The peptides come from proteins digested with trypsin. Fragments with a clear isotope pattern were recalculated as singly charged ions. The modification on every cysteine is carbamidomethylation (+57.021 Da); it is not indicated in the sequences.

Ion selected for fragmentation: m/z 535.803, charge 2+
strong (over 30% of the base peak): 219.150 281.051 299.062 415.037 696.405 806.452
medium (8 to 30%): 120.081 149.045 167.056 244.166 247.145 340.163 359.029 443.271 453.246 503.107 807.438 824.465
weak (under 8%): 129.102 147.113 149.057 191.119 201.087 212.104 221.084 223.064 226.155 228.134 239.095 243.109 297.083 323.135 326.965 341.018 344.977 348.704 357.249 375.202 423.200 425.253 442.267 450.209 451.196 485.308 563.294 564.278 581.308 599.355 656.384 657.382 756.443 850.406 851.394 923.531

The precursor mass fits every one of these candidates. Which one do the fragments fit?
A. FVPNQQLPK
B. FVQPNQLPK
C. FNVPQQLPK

Option B. b and y ions matched to peaks: 7 for A, 11 for B and 5 for C.

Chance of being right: 0.99
Fragment annotation:
y6: 696.405
a2: 219.150
y7-17: 807.438
imm F: 120.081
internal QPN: 340.163
y2: 244.166
y7: 824.465
b2: 247.145
internal PNQL: 453.246
b3: 375.202
y3: 357.249
y1: 147.113
y5: 599.355
y2-18: 226.155
y6^2+: 348.704
y4: 485.308
y1-18: 129.102
y8: 923.531